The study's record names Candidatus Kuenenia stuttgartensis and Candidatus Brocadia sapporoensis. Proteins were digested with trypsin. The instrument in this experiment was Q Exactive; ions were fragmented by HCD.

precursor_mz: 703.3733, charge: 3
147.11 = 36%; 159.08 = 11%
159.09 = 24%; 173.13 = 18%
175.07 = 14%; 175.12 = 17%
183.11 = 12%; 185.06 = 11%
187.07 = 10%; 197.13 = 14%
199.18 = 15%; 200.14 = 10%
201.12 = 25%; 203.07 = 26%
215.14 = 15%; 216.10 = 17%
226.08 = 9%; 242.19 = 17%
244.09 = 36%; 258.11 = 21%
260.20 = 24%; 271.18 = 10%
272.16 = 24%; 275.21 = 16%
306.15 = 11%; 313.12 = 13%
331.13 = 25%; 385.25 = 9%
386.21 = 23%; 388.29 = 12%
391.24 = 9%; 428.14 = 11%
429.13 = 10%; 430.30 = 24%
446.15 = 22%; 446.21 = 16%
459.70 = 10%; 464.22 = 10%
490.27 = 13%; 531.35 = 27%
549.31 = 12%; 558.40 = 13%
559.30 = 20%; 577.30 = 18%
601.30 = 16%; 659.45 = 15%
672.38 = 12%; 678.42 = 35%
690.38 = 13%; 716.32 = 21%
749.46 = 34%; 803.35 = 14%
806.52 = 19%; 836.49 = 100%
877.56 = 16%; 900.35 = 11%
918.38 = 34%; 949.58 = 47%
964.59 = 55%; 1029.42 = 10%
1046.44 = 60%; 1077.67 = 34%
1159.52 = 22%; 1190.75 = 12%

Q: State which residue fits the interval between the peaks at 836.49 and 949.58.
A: The peaks are 113.09 apart, matching leucine or isoleucine (L/I) with residue mass 113.08.

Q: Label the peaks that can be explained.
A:
y8 836.49
b10 1046.44
y9 949.58
y1 147.11
internal QD 244.09
y6 678.42
y7 749.46
b9 918.38
y5 531.35
internal DS 203.07
internal DSQ 331.13
internal LS 201.12
y4 430.30
internal LSA 272.16
y2 260.20
b4 386.21
b11 1159.52
internal DSQD 446.15
b7 716.32
internal AAD 258.11
internal LS-28 173.13
internal SQ 216.10
y2-18 242.19
b6 601.30
internal DS-28 175.07
internal DSQ-18 313.12
b2-17 183.11
internal SAF 306.15
internal DS-18 185.06
internal SA 159.08
b3 271.18
internal AD 187.07
b9^2+ 459.70
b2 200.14
b10-17 1029.42
internal LLSA 385.25

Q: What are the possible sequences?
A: KAADSQDSDQLLSAFTGLLK
Estimated confidence: 99%

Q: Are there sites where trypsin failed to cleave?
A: Yes, 1; the enzyme did not cut after K1.